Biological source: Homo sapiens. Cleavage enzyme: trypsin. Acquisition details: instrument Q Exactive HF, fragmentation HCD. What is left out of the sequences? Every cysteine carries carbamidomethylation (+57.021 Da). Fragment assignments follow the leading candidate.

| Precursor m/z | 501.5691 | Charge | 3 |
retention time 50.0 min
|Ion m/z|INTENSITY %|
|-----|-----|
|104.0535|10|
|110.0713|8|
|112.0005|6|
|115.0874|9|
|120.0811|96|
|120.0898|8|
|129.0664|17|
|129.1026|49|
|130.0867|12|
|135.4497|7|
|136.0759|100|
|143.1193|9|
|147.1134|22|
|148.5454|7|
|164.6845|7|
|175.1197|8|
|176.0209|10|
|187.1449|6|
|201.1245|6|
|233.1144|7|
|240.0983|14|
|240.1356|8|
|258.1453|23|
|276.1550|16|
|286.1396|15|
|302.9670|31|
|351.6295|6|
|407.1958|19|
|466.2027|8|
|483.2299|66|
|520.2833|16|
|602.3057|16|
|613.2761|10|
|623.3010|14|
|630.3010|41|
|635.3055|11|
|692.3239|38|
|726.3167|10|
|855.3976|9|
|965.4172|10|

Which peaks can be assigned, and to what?
147.1134 = y1, 276.1550 = y2, 407.1958 = y3, 520.2833 = y4, 635.3055 = y5, 692.3239 = y6, 855.3976 = y7, 623.3010 = y10^2, 129.1026 = y1-18, 130.0867 = y1-17, 258.1453 = y2-18, 240.0983 = b2-18, 483.2299 = b4-18, 630.3010 = b5-18, 965.4172 = b8-18, 286.1396 = internal GDL, 104.0535 = imm. M, 120.0811 = imm. F, 136.0759 = imm. Y

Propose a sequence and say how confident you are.
1) EQSRFYGDLMEK (firm)

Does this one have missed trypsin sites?
Yes, 1: after R4.

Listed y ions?
y1, y2, y3, y4, y5, y6, y7 and y10.